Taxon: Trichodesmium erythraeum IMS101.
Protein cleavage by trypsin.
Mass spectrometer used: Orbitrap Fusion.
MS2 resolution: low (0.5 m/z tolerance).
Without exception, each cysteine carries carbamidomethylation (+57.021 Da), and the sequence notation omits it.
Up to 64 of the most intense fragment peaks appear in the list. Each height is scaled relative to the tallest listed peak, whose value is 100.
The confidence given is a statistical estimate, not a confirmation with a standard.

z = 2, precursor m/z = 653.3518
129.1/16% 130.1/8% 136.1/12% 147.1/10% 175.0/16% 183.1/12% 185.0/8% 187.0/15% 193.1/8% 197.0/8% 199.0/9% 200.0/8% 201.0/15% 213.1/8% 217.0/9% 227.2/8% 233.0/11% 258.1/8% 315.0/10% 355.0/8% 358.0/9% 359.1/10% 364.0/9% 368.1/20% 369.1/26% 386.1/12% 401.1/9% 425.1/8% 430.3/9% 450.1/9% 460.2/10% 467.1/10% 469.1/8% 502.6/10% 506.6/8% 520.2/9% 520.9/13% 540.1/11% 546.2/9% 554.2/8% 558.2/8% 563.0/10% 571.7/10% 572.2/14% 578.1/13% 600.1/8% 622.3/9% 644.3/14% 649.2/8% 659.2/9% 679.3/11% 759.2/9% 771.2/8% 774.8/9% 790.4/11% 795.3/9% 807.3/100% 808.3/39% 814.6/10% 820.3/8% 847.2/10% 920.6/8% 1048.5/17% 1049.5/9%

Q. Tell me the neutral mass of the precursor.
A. Evaluating 2 × (m/z − 1.00728) gives 1304.689 Da.

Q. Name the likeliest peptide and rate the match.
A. QEQIPFLFQR, confident, 99%

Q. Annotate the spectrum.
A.
- 175.0: y1
- 258.1: b2
- 358.0: a3
- 368.1: b3-H2O
- 369.1: b3-NH3
- 386.1: b3
- 450.1: y3
- 546.2: y4-NH3
- 578.1: b5-H2O
- 644.3: parent-H2O^2
- 807.3: y6
- 808.3: y6 13C
- 920.6: y7
- 1048.5: y8
- 1049.5: y8 13C

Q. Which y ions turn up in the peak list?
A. y1, y3, y6, y7 and y8.